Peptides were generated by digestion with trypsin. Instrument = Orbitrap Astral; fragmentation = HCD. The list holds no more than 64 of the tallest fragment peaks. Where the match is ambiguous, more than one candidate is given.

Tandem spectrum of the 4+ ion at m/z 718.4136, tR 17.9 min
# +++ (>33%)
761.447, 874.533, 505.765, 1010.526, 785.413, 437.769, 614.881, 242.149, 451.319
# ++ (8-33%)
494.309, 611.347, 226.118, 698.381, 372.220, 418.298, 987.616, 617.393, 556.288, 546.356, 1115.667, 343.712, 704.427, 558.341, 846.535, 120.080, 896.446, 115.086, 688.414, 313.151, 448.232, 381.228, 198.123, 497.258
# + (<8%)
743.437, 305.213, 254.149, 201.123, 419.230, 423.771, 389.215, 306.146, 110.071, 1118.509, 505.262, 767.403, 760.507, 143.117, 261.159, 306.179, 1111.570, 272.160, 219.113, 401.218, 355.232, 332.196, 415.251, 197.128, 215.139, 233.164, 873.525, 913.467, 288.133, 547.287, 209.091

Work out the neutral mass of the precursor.
Applying (m/z − 1.00728) × 4 yields 2869.625 Da.

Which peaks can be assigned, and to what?
451.319 [y1 +K[TMTpro]] | 611.347 [y2 +C[Carbamidomethyl]] | 306.179 [y2++] | 698.381 [y3 +S] | 785.413 [y4 +S] | 913.467 [y5 +Q] | 1010.526 [y6 +P] | 505.765 [y6++] | 1111.570 [y7 +T] | 556.288 [y7++] | 418.298 [b1 +[TMTpro]-I] | 546.356 [b2 +Q] | 617.393 [b3 +A] | 704.427 [b4 +S] | 761.447 [b5 +G] | 874.533 [b6 +I] | 987.616 [b7 +L] | 1115.667 [b8 +Q] | 767.403 [y4-H2O] | 896.446 [y5-NH3] | 448.232 [y5-H2O++] | 497.258 [y6-NH3++] | 547.287 [y7-H2O++] | 743.437 [b5-H2O] | 846.535 [a6] | 197.128 [internal LT-H2O] | 198.123 [internal PQ-CO] | 201.123 [internal SL] | 215.139 [internal LT] | 219.113 [internal FA] | 226.118 [internal PQ] | 233.164 [internal LF-CO] | 242.149 [internal LQ] | 254.149 [internal ASL-H2O] | 261.159 [internal LF] | 272.160 [internal ASL] | 288.133 [internal FAS-H2O] | 306.146 [internal FAS] | 313.151 [internal PQS] | 332.196 [internal LFA] | 355.232 [internal ILQ] | 389.215 [internal QLF] | 415.251 [internal SLLT] | 419.230 [internal LFAS] | 120.080 [immonium F] | 305.213 [tag ion]

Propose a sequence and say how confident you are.
[TMTpro]-IQASGILQLFASLLTPQSSC[Carbamidomethyl]K[TMTpro]
P(correct): 99%
Other contenders: n/a

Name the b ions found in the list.
b1, b2, b3, b4, b5, b6, b7 and b8.

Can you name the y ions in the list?
y1, y2, y3, y4, y5, y6 and y7.

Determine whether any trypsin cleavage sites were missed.
No.

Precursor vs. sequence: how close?
The error is +0.7 ppm, given a calculated m/z of 718.4131.